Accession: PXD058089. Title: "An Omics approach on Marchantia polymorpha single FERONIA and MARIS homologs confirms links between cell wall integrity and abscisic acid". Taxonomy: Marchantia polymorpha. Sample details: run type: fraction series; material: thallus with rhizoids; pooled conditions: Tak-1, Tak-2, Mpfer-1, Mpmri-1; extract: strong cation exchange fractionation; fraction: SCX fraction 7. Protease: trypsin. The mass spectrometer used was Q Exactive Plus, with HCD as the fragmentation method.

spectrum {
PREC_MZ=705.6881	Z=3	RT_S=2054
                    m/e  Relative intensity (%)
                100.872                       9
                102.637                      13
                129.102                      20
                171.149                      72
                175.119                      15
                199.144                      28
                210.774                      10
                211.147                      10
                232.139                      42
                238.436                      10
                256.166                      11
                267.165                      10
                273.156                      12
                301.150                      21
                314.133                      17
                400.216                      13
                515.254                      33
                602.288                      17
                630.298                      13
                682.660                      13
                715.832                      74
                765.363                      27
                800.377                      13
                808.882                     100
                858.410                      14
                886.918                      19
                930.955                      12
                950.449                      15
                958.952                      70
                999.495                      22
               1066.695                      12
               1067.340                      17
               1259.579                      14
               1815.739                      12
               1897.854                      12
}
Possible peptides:
1) VVGSGVSVGNGGGSAGTKEPADGR - 0.90
Modifications: none; Formula: C85H143N29O34; Calculated monoisotopic mass: 2114.0352 Da; Error: +3.4 ppm; Share of listed intensity explained: 77%; Cleavages seen: 11 of 23; Neutral mass: 2114.042 Da; Order not shown by the fragments: G9-N10, G11-E19, P20-D22
Fragment matches:
y1 175.119
y2 232.139
y5 515.254
y14 1259.579
y14^2 630.298
y16^2 715.832
y17^2 765.363
y18^2 808.882
y19^2 858.410
y20^2 886.918
y22^2 958.952
b2 199.144
b3 256.166
b5 400.216
y6-17^2 314.133
y18-17^2 800.377
y22-17^2 950.449
y23-18^2 999.495
a2 171.149
internal VGSG 301.150